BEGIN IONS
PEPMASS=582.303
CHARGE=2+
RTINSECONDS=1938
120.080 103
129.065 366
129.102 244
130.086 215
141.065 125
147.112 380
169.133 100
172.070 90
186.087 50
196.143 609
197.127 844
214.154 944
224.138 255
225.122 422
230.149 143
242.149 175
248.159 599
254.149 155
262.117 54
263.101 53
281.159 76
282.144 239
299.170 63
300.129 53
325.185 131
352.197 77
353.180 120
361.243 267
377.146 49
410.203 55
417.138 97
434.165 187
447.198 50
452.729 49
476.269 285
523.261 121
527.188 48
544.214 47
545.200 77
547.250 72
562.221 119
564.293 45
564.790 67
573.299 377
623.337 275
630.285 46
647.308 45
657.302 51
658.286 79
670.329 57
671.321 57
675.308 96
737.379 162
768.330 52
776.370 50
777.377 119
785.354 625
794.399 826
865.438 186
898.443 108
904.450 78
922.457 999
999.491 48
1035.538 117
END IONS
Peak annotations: y_1 +K (147.112) | y_2 +T (248.159) | y_3 +I (361.243) | y_4 +D (476.269) | y_5 +F (623.337) | y_6 +N (737.379) | y_7 +G (794.399) | y_8 +A (865.438) | y_9 +G (922.457) | y_10 +L (1035.538) | b_2 +QL (242.149) | b_3 +G (299.170) | y_1-H2O (129.102) | y_1-NH3 (130.086) | y_2-H2O (230.149) | y_7-NH3 (777.377) | y_9-H2O (904.450) | y_9-H2O(2+) (452.729) | b_2-H2O (224.138) | b_2-NH3 (225.122) | b_3-H2O (281.159) | b_3-NH3 (282.144) | b_4-H2O (352.197) | b_4-NH3 (353.180) | b_5-NH3 (410.203) | b_6-H2O (523.261) | b_7-H2O (670.329) | b_8-H2O (785.354) | b_9-H2O (898.443) | b_10-H2O (999.491) | a_2 (214.154) | p-H2O(2+) (573.299) | internal GA (129.065) | internal GN (172.070) | internal GAG (186.087) | internal NF (262.117) | internal FD (263.101) | internal GAGN (300.129) | internal NFD (377.146) | internal GNFD (434.165) | imm. F (120.080)
Peptide candidates:
- QLGAGNFDITK (firm)
Modifications: none | Chemical formula: C51H82N14O17 | Explained intensity: 76% | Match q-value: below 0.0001 | Neutral mass: 1162.591 Da | Residues whose order the peaks leave open: none

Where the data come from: The enzyme used for digestion was trypsin. These are HCD spectra acquired on Orbitrap Exploris 480.